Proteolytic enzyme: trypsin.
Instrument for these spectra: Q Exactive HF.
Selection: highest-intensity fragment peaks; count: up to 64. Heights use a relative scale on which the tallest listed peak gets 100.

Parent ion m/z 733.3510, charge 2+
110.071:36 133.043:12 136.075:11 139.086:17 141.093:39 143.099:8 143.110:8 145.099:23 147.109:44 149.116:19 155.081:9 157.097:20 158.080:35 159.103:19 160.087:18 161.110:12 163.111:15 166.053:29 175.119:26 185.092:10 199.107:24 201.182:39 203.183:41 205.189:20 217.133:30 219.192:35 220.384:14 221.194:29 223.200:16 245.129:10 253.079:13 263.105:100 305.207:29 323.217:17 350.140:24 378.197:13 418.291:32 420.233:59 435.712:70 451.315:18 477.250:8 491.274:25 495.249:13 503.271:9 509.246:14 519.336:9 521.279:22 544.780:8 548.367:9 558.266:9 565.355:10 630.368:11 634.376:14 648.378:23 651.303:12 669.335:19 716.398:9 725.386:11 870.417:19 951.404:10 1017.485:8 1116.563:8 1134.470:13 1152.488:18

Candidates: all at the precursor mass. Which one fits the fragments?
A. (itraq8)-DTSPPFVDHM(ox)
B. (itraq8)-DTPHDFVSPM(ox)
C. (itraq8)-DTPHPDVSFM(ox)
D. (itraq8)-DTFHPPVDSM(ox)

B.

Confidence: highly likely
Marked peaks:
m/z 110.071: imm(H)
m/z 166.053: y1
m/z 199.107: y2-CH4SO
m/z 263.105: y2
m/z 305.207: tag ion
m/z 350.140: y3
m/z 420.233: b1
m/z 435.712: b5++
m/z 503.271: b2-H2O
m/z 509.246: b6++
m/z 521.279: b2
m/z 870.417: b5
m/z 1017.485: b6
m/z 1116.563: b7